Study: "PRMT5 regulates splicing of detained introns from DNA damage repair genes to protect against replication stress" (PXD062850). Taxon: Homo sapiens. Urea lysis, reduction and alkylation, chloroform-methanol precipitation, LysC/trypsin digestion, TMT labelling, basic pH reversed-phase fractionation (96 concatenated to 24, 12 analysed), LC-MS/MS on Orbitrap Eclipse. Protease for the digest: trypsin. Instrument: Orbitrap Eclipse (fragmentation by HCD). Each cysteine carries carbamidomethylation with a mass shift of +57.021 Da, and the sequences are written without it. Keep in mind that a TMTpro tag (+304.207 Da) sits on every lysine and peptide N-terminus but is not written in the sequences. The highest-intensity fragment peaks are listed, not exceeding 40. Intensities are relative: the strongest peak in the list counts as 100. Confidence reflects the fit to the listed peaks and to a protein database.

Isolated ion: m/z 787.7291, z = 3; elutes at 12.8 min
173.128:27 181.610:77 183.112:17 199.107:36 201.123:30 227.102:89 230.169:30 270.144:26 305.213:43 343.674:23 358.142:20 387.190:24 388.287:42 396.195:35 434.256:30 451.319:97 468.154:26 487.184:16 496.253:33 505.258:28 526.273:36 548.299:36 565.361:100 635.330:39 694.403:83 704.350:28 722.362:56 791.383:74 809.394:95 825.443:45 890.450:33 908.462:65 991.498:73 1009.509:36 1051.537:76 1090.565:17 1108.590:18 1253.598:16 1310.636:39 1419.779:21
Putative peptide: ENSSSVTVSDPEMENK
Est. probability: 99%
Modified residues: only the fixed ones | Calculated mass: 2360.1663 Da | Error: -0.3 ppm | Share of listed intensity explained: 78% | Backbone bonds with an ion: 13 of 15 | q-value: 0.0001 | Neutral mass: 2360.165 Da
Matched peaks: y2 (565.36), y1 (451.32), b5 (809.39), int. PE (227.10), y3 (694.40), y6 (1051.54), b5-H2O (791.38), b7-H2O (991.50), b6 (908.46), b4 (722.36), y4 (825.44), intact tag (305.21), b3 (635.33), b10 (1310.64), int. PE-CO (199.11), y6²⁺ (526.27), b7 (1009.51), b2 (548.30), b6-H2O (890.45), b1 (434.26), int. VT (201.12), b4-H2O (704.35), int. VT-CO (173.13), int. PEM (358.14), int. VT-H2O (183.11), b8-H2O (1090.57), y8 (1253.60), int. PEME (487.18)